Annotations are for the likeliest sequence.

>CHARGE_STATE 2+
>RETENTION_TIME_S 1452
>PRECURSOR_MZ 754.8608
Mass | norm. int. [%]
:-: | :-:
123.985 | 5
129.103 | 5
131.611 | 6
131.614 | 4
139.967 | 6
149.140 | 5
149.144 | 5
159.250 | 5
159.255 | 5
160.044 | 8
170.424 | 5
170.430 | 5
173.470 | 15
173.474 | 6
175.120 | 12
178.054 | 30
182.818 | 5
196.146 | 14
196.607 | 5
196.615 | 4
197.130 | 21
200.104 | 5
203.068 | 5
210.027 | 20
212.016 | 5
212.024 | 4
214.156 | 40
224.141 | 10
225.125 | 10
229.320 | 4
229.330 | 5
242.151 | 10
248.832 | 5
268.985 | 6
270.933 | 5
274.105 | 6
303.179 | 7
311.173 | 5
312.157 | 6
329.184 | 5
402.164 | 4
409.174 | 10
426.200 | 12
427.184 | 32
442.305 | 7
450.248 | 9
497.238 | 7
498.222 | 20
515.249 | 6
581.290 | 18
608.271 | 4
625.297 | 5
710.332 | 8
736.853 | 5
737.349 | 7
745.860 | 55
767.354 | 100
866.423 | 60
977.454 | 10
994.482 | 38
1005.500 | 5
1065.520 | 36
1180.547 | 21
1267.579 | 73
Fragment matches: 175.120 (y1 +R), 303.179 (y2 +Q), 450.248 (y3 +F), 581.290 (y4 +M), 710.332 (y5 +E), 767.354 (y6 +G), 866.423 (y7 +V), 994.482 (y8 +Q), 1065.520 (y9 +A), 1180.547 (y10 +D), 1267.579 (y11 +S), 242.151 (b2 +QL), 329.184 (b3 +S), 515.249 (b5 +DA), 977.454 (y8-17), 224.141 (b2-18), 225.125 (b2-17), 311.173 (b3-18), 312.157 (b3-17), 426.200 (b4-18), 427.184 (b4-17), 497.238 (b5-18), 498.222 (b5-17), 625.297 (b6-18), 214.156 (a2), 745.860 (p-18^2), 200.104 (int. AQ), 203.068 (int. SD), 274.105 (int. SDA), 402.164 (int. SDAQ)
Assignment: QLSDAQVGEMFQR (confidence 99%)
PTMs: none
Elemental formula: C63H101N19O22S
Calculated mass: 1507.7089 Da
Matched intensity: 71%
Bond coverage: 11 of 12
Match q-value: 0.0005

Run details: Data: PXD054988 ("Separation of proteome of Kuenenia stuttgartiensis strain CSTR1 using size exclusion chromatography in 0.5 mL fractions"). Source species: Candidatus Kuenenia stuttgartensis. Recorded for this sample: run type: fraction series; strain: CSTR1; material: cell extract; extract: size exclusion fraction F17 (0.5 mL); fraction: F17. Digestion enzyme: trypsin. Run on Orbitrap Fusion, fragmented with HCD.